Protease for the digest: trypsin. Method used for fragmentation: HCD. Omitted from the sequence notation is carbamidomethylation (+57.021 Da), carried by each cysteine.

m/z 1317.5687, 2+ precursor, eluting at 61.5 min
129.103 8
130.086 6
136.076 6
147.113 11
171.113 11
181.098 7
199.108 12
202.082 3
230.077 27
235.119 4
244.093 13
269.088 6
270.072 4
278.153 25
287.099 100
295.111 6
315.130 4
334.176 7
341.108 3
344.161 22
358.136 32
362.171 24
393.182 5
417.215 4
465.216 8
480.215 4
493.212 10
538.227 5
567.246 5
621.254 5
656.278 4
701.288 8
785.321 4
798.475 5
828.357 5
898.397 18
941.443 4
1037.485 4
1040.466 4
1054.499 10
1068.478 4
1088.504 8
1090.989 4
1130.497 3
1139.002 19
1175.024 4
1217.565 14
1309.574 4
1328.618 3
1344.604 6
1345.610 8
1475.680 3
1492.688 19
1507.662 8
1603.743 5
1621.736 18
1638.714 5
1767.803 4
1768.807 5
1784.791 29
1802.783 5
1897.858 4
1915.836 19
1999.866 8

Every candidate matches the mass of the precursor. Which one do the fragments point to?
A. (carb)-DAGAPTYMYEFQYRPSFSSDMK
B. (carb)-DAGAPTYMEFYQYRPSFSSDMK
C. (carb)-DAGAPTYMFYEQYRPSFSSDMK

Selected: A, (carb)-DAGAPTYMYEFQYRPSFSSDMK. The b and y ions that match come to 17 for A, 15 for B and 15 for C.

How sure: firm, 99%
Peak identities:
ion	m/z
y1-18	129.103
y1-17	130.086
immonium Y	136.076
y1	147.113
int PT-28	171.113
int PT-18	181.098
int PT	199.108
a2	202.082
b2	230.077
b3-18	269.088
y2	278.153
b3	287.099
int YM	295.111
int PTY-18	344.161
b4	358.136
int PTY	362.171
y3	393.182
y4	480.215
int PTYM	493.212
b6-18	538.227
y5	567.246
int PSFSSD	621.254
int PTYMY	656.278
b7-18	701.288
int PTYMYE	785.321
y8	898.397
y9	1054.499
y18-17^2+	1130.497
y18^2+	1139.002
y10	1217.565
y11	1345.610
y12	1492.688
y13	1621.736
y14	1784.791
y15	1915.836